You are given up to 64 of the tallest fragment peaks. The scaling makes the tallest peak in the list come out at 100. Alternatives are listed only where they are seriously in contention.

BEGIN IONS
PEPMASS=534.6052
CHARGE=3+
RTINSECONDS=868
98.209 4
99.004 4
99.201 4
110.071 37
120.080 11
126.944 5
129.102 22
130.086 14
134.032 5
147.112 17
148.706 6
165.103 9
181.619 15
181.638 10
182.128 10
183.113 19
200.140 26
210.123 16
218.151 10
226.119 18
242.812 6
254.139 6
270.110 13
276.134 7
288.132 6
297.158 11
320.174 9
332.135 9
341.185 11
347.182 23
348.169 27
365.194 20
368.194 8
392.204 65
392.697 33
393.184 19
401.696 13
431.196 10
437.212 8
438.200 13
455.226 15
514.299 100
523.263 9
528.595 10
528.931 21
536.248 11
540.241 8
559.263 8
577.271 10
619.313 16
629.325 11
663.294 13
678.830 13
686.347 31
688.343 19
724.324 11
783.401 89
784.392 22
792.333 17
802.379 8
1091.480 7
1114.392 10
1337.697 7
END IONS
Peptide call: QVHPDKNPGDPQAAK
Estimated confidence: very high
Other candidates: none in contention
Monoisotopic mass: 1600.7958 Da; Precursor mass error: -1.2 ppm; Explained intensity: 67%; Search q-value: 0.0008; Protein match: (thale cress) hypothetical protein (At4g39150, A0A384LIF6); Taxon: Arabidopsis thaliana; Order not fixed by the main ion series: Q1-H3, P4-D5, K6-N7, P11-A13
Fragment assignments:
* 110.07 = immonium H
* 129.10 = y1-H2O
* 130.09 = y1-NH3
* 147.11 = y1
* 200.14 = a2
* 210.12 = b2-H2O
* 218.15 = y2
* 226.12 = internal PQ
* 270.11 = internal PGD
* 297.16 = internal PQA
* 341.19 = internal PDK
* 347.18 = b3-H2O
* 348.17 = b3-NH3
* 365.19 = b3
* 368.19 = internal PQAA
* 392.20 = y8^2
* 401.70 = b7-NH3^2
* 455.23 = internal PDKN
* 514.30 = y5
* 528.93 = precursor-NH3^3
* 536.25 = b10-NH3^2
* 559.26 = b5-H2O
* 577.27 = b5
* 619.31 = y12^2
* 629.33 = y6
* 678.83 = y13-H2O^2
* 686.35 = y7
* 688.34 = b6-NH3
* 783.40 = y8
* 802.38 = b7-NH3

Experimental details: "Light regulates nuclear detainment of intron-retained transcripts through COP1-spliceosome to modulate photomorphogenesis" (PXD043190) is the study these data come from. The sample was taken from Arabidopsis thaliana. Recorded for this sample: genotype: DCS3 overexpression (HA tag); treatment: immunoprecipitation bait DCS3 (HA tag). enzyme=trypsin. Precursors were fragmented using HCD; instrument: Orbitrap Fusion.